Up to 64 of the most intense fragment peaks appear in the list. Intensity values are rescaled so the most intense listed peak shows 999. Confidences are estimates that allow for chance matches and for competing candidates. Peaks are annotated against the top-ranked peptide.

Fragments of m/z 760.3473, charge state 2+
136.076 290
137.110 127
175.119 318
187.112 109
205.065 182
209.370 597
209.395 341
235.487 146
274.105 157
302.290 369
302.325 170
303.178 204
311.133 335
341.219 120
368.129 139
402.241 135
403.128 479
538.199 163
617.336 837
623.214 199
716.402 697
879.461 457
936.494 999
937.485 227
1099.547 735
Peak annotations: 175.119 y1 +R; 303.178 y2 +Q; 402.241 y3 +V; 617.336 y5 +SQ; 716.402 y6 +V; 879.461 y7 +Y; 936.494 y8 +G; 1099.547 y9 +Y; 274.105 b3 +ESG; 403.128 b4-H2O; 623.214 b6-H2O; 205.065 internal GM[Oxidation]; 368.129 internal GM[Oxidation]Y; 136.076 imm. Y
Candidate sequences:
#1 ESGM[Oxidation]YGYVSQVQR	99%
Formula: C64H98N18O23S
Error: +1.8 ppm
Cleavages seen: 9 of 12
Measured neutral mass: 1518.680 Da

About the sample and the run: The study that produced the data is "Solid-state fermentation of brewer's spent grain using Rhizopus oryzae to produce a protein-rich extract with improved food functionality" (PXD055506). Species in the dataset: Hordeum vulgare and Rhizopus arrhizus. Experimental condition: treatment: solid-state fermentation with Rhizopus oryzae; material: brewer's spent grain. Enzyme used for proteolysis: trypsin. Instrument: Q Exactive HF (fragmentation by HCD).